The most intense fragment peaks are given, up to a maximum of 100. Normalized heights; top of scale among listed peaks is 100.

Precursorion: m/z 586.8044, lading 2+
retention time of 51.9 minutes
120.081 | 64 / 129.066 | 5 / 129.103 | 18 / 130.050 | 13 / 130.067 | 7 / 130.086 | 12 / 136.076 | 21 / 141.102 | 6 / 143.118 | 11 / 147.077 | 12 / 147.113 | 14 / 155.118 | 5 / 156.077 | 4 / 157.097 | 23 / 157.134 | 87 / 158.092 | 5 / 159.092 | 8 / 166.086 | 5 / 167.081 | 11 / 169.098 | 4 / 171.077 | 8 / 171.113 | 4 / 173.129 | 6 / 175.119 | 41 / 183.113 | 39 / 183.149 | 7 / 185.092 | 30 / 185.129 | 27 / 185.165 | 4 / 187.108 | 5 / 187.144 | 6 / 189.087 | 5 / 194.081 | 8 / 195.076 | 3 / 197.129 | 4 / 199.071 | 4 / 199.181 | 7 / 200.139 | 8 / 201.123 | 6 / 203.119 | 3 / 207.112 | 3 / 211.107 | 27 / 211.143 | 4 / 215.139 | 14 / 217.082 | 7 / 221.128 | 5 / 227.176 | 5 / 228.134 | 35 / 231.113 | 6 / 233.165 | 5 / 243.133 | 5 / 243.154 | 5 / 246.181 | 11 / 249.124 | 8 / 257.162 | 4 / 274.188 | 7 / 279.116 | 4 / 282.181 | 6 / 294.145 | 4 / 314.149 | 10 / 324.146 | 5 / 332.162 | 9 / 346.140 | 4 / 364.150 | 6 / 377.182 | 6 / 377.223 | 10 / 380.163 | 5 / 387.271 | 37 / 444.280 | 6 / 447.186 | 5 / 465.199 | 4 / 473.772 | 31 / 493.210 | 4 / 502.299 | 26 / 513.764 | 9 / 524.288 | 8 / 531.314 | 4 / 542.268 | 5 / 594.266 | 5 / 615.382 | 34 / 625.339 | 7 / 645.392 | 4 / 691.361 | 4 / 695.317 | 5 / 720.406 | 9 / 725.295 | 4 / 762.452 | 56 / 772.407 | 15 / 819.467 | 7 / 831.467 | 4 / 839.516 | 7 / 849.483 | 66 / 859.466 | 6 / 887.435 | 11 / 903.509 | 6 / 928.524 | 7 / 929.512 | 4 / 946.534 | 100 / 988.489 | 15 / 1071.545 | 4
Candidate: ALTDFTFMVK [99%]
Chemical formula: C55H85N11O15S
Monoisotopic mass: 1171.5947 Da
Error: -0.4 ppm
Share of listed intensity explained: 25%
Cleavages seen: 8 of 9
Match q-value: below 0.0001
Species: Mus musculus
Termini: one end was not made by the enzyme
Ions assigned:
ion	m/z
F immonium	120.081
y1-H2O	129.103
y1-NH3	130.086
y1	147.113
a2	157.134
b2	185.129
y2	246.181
internal-TDF-H2O	346.140
internal-TDF	364.150
y3	377.223
internal-TFM	380.163
internal-TDFT	465.199
y4	524.288
y5	625.339
y6	772.407
y7	887.435
y8	988.489

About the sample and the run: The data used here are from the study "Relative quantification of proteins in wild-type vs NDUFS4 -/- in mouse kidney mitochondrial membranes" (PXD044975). Sampled organism(s): Mus musculus. Sample details: material: kidney mitochondrial membranes; genotype: wild type; health: healthy; time: age 4-5 weeks. Protein cleavage by trypsin. Mass spectrometer: Q Exactive HF. Fragmentation method: HCD.